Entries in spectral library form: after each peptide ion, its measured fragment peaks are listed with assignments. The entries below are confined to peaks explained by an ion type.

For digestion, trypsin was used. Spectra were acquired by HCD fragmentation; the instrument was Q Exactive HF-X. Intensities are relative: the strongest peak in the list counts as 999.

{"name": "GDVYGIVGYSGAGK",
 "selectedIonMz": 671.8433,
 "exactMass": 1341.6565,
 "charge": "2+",
 "peak_list": [[129.104, 166, "y1-H2O"], [136.078, 559, "Imm-Y"], [143.120, 139, "int. GI-CO"], [147.115, 121, "y1"], [171.115, 85, "int. GI"], [204.137, 181, "y2"], [221.095, 82, "int. YG"], [235.148, 175, "int. VY-CO"], [244.134, 127, "a3"], [263.143, 89, "int. VY"], [272.128, 524, "b3"], [275.177, 75, "y3"], [320.165, 91, "y7²⁺"], [332.198, 212, "y4"], [334.181, 105, "int. YGI"], [419.232, 302, "y5"], [464.221, 100, "a5"], [492.215, 144, "b5"], [577.305, 114, "y12-NH3²⁺"], [582.297, 211, "y6"], [639.319, 954, "y7"], [738.388, 999, "y8"], [851.474, 181, "y9"], [908.495, 733, "y10"], [1071.562, 310, "y11"]]}
ID confidence: 99%